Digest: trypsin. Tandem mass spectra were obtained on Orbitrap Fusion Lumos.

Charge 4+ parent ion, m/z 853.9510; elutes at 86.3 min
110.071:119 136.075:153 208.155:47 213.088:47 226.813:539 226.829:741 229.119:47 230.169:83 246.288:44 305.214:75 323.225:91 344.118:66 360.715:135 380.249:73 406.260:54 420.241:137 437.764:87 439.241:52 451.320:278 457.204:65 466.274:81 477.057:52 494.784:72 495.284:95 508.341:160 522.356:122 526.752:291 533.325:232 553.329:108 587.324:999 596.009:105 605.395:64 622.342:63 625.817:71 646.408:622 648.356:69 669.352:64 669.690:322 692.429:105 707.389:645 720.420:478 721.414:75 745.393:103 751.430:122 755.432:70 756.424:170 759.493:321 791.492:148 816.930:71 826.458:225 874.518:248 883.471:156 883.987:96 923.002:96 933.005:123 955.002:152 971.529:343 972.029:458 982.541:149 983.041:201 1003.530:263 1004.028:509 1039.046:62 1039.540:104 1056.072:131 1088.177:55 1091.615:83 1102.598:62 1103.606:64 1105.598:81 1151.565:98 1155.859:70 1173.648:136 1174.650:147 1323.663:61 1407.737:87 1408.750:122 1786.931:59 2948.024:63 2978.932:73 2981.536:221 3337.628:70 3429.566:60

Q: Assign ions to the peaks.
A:
- imm H, 110.07
- imm Y, 136.08
- whole tag, 305.21
- internal DGGN, 344.12
- b1, 420.24
- y1, 451.32
- y2, 522.36
- b2, 533.33
- y3-64, 605.40
- b3, 646.41
- y17^3, 669.35
- y4-64, 692.43
- y11^2, 755.43
- y4, 756.42
- b4, 759.49
- y5-64, 791.49
- b5, 874.52
- y16-64^2, 923.00
- y16^2, 955.00
- y17-64^2, 971.53
- y17-64^2 isotope, 972.03
- y17^2, 1003.53
- y17^2 isotope, 1004.03
- y18^2, 1039.05
- y18^2 isotope, 1039.54
- y7, 1091.62
- b8, 1102.60
- b8 isotope, 1103.61
- b9, 1173.65
- b9 isotope, 1174.65
- b11, 1407.74
- b11 isotope, 1408.75

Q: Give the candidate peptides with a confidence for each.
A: (+304.21)-DLILDGGNAYAPPGGMGTAVFHVVSM(+15.99)AK(+304.21)
Conf.: 99%

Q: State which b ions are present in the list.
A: b1, b2, b3, b4, b5, b8, b9 and b11.

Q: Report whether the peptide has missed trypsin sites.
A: Missed sites: 0.

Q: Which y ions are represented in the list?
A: y1, y2, y4, y7, y11, y16, y17 and y18.

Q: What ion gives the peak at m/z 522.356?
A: m/z 522.356 is due to y2, that is, the last 2 residues (AK), charge 1+.